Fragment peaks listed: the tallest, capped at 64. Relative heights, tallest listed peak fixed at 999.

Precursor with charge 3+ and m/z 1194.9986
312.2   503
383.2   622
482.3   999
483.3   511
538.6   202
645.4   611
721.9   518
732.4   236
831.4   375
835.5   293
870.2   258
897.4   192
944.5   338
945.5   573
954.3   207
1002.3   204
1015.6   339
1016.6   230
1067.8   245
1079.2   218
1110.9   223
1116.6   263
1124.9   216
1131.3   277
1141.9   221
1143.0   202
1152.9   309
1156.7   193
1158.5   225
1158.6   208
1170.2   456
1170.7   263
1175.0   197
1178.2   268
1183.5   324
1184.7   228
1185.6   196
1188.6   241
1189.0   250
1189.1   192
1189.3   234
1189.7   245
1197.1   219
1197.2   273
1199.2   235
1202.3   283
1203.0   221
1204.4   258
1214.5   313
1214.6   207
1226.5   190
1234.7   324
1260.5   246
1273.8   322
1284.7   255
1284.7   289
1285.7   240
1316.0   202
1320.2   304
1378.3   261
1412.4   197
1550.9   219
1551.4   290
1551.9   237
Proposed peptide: VLVAVYDALATQGVLLEGTLLKPN(+0.98)MVTPGVDSGIK
Estimated probability: 45%
Observed mass: 3581.974 Da
Peak labels:
mz,ion
312.2,b3
383.2,b4
482.3,b5
645.4,b6
732.4,a7
831.4,b8
835.5,y16 2+
944.5,b9
1015.6,b10
1016.6,b10 isotope
1067.8,y31 3+
1116.6,b11
1141.9,y22 2+
1170.2,y23 2+
1183.5,b23 2+
1189.0,parent-H2O 3+
1284.7,y25 2+ or b13-NH3
1320.2,y26 2+
1412.4,y28 2+
1551.4,y30 2+

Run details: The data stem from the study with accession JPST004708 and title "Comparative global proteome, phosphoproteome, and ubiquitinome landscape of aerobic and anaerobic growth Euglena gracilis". Organism(s): Euglena gracilis. Recorded for this sample: strain: NIES-48; material: cells; treatment: aerobic; medium: nitrogen-free modified Cramer-Myers medium pH 3.5; extract: K-epsilon-GG ubiquitin remnant peptide enrichment; method: timsTOF HT, 60 min gradient, DDA. The sample was digested using trypsin. MS2 resolution: low (0.5 m/z tolerance).